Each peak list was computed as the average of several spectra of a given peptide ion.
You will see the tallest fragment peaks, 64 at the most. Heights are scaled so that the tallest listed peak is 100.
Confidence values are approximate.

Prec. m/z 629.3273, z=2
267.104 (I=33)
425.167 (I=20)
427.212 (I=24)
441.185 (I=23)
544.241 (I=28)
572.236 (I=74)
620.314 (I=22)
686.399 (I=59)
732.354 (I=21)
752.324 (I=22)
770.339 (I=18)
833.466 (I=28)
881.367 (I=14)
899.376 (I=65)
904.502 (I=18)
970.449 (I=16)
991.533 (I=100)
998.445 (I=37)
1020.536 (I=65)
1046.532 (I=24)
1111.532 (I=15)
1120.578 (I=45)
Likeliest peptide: HESAFPTEVLK
Conf.: 99%
Chemical formula: C57H88N14O18; Share of listed intensity explained: 86%
Peak identities:
267.104	b2
425.167	b4
427.212	int. PTEV
441.185	b8-H2O²⁺
544.241	a5
572.236	b5
620.314	p-H2O²⁺
686.399	y6
752.324	b7-H2O
770.339	b7
833.466	y7
881.367	b8-H2O
899.376	b8
904.502	y8
970.449	a9
991.533	y9
998.445	b9
1111.532	b10
1120.578	y10

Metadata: In terms of species, the sample is from Zea mays. For these spectra the fragmentation method was CID.